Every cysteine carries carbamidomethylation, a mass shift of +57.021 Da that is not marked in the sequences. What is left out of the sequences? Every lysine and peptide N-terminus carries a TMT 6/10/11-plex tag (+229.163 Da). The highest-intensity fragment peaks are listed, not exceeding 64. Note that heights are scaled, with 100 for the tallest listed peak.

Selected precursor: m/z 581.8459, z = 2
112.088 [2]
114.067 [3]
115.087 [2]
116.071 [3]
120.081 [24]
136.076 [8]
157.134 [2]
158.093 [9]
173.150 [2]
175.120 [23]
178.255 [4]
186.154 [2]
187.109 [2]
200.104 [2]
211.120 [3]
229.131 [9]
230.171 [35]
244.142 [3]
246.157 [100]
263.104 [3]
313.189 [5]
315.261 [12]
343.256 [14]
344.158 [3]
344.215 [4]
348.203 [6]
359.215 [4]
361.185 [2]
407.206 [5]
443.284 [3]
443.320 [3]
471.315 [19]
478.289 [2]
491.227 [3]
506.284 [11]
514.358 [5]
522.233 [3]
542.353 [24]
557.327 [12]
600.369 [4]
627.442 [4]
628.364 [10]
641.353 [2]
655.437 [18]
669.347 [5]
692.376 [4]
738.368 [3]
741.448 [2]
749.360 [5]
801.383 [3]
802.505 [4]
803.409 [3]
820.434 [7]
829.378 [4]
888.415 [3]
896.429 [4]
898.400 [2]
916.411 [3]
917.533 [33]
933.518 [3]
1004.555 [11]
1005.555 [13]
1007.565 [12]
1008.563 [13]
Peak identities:
175.120 y1 +R
246.157 y2 +A
361.185 y3 +D
692.376 y6 +ALF
820.434 y7 +Q
343.256 b1 +I
471.315 b2 +Q
542.353 b3 +A
655.437 b4 +L
802.505 b5 +F
917.533 b6 +D
158.093 y1-17
229.131 y2-17
344.158 y3-17
491.227 y4-17
803.409 y7-17
315.261 a1
443.320 a2
514.358 a3
627.442 a4
200.104 internal QA
263.104 internal FD
313.189 internal QAL
112.088 imm R-17
120.081 imm F
230.171 intact tag
Peptide: IQALFDAR (confidence 99%)
Molecular formula: C50[13C]4H88N13[15N]O14; Calculated mass: 1161.6709 Da; Intensity explained: 66%; Cleavages seen: 7 of 7; Organism: Desulfitobacterium hafniense; Neutral mass: 1161.677 Da

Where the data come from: The specimen is from Desulfitobacterium hafniense DCB-2. Conditions of this sample: strain: DCB-2; material: cells; extract: OFF-Gel peptide fraction; fraction: 06. Proteins were cut into peptides with trypsin. Tandem mass spectra were obtained on Orbitrap Fusion Lumos by means of HCD fragmentation.